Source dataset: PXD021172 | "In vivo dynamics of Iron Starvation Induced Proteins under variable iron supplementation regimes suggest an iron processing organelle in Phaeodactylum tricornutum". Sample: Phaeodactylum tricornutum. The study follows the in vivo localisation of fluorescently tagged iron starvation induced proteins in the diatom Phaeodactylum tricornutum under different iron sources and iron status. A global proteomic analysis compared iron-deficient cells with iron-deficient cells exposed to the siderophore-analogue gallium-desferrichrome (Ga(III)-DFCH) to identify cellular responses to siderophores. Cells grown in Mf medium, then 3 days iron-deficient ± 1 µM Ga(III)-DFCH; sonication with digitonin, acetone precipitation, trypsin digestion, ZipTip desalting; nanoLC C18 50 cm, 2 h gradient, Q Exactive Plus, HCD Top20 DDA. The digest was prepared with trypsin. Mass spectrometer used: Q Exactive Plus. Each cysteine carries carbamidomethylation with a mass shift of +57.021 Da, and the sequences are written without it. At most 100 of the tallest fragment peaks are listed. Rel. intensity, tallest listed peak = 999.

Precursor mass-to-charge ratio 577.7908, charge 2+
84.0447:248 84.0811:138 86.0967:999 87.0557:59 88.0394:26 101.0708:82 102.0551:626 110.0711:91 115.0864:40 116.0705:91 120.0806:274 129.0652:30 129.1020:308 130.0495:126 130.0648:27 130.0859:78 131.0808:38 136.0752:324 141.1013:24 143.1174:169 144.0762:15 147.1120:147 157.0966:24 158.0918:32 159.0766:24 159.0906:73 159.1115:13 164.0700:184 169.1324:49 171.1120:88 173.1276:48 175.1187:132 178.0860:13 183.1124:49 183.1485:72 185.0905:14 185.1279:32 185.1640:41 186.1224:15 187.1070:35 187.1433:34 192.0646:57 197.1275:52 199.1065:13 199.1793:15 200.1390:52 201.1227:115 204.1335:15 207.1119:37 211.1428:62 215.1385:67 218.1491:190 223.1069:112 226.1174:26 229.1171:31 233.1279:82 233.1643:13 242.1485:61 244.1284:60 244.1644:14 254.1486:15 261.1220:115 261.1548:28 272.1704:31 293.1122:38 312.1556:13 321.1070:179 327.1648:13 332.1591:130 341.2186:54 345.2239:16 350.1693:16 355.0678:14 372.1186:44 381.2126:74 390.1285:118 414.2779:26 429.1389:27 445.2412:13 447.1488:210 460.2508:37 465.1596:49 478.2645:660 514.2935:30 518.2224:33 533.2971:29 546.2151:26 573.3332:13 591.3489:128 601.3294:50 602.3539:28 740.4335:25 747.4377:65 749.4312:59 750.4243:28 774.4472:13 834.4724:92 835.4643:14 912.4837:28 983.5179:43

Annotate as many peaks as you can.
147.1120 = y1 +K; 218.1491 = y2 +A; 381.2126 = y3 +Y; 478.2645 = y4 +P; 591.3489 = y5 +I; 747.4377 = y7 +GV; 834.4724 = y8 +S; 192.0646 = b1 +(fo)-Y; 321.1070 = b2 +E; 465.1596 = b4 +SG; 129.1020 = y1-H2O; 130.0859 = y1-NH3; 200.1390 = y2-H2O; 201.1227 = y2-NH3; 460.2508 = y4-H2O; 390.1285 = b3-H2O; 447.1488 = b4-H2O; 546.2151 = b5-H2O; 164.0700 = a1; 293.1122 = a2; 157.0966 = internal-GV; 183.1485 = internal-IP-CO; 211.1428 = internal-IP; 226.1174 = internal-SGV-H2O; 233.1279 = internal-PY-CO; 244.1284 = internal-SGV; 261.1220 = internal-PY; 332.1591 = internal-PYA; 445.2412 = internal-IPYA; 84.0447 = E-H2O immonium; 84.0811 = K-NH3 immonium; 86.0967 = L/I immonium; 102.0551 = E immonium; 136.0752 = Y immonium

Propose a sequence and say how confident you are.
(fo)-YESGVIPYAK [probable]

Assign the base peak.
The signal at m/z 86.0967 is annotated L/I immonium: the immonium ion of leucine or isoleucine.

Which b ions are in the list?
b1, b2 and b4.